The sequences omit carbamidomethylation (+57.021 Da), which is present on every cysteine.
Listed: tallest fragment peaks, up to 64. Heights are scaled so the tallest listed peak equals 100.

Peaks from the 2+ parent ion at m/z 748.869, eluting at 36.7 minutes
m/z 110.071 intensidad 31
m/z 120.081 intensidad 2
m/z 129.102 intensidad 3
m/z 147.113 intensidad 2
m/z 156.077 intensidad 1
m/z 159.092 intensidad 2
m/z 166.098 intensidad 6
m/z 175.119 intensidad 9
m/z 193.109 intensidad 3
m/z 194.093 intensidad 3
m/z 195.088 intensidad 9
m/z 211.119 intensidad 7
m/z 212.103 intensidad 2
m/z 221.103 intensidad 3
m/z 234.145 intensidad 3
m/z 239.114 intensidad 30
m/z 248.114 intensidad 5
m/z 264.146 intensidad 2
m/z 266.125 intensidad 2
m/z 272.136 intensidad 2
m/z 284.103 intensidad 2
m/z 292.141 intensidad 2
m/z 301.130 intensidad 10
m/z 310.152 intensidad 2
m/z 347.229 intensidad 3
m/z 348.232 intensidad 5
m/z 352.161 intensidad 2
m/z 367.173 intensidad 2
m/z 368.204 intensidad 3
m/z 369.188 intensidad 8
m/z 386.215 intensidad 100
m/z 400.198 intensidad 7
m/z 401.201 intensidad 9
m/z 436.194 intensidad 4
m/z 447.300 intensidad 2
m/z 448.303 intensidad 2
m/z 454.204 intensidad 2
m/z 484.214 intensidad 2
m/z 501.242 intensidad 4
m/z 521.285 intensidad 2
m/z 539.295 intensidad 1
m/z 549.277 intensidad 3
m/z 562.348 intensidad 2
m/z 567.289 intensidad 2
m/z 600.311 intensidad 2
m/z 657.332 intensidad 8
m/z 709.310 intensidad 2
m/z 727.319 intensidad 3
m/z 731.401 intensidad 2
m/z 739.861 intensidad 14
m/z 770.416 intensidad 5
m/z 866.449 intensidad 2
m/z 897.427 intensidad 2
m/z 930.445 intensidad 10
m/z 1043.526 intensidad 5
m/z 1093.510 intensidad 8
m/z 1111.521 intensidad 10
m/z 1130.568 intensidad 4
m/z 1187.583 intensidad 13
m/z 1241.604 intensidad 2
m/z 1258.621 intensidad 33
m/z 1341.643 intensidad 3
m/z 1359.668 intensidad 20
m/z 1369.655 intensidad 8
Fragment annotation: 175.119 -> y1 +R; 386.215 -> y3 +PN; 501.242 -> y4 +D; 600.311 -> y5 +V; 657.332 -> y6 +G; 770.416 -> y7 +I; 930.445 -> y8 +C; 1043.526 -> y9 +L; 1130.568 -> y10 +S; 1187.583 -> y11 +G; 1258.621 -> y12 +A; 1359.668 -> y13 +T; 239.114 -> b2 +HT; 310.152 -> b3 +A; 367.173 -> b4 +G; 454.204 -> b5 +S; 567.289 -> b6 +L; 727.319 -> b7 +C; 897.427 -> b9 +IG; 1111.521 -> b11 +VD; 272.136 -> y2-NH3; 368.204 -> y3-H2O; 369.188 -> y3-NH3; 484.214 -> y4-NH3; 1241.604 -> y12-NH3; 221.103 -> b2-H2O; 292.141 -> b3-H2O; 436.194 -> b5-H2O; 549.277 -> b6-H2O; 709.310 -> b7-H2O; 1093.510 -> b11-H2O; 211.119 -> a2; 539.295 -> a6; 739.861 -> parent-H2O 2+; 212.103 -> int PN; 110.071 -> imm(H)
Proposed sequence: HTAGSLCIGVDPNR (99%)
Calculated mass: 1495.7202 Da
Share of listed intensity explained: 78%
Protein match: Carboxypeptidase A1 (CPA1, P15085)
Taxon: Homo sapiens

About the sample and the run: Sample from Homo sapiens. Recorded for this sample: clinical group: histologically normal; time: adult; material: pancreas; extract: basic reversed-phase peptide fractionation; method: basic reversed-phase fractionation, LTQ Orbitrap Elite; fraction: 14. Fragmentation mode: HCD.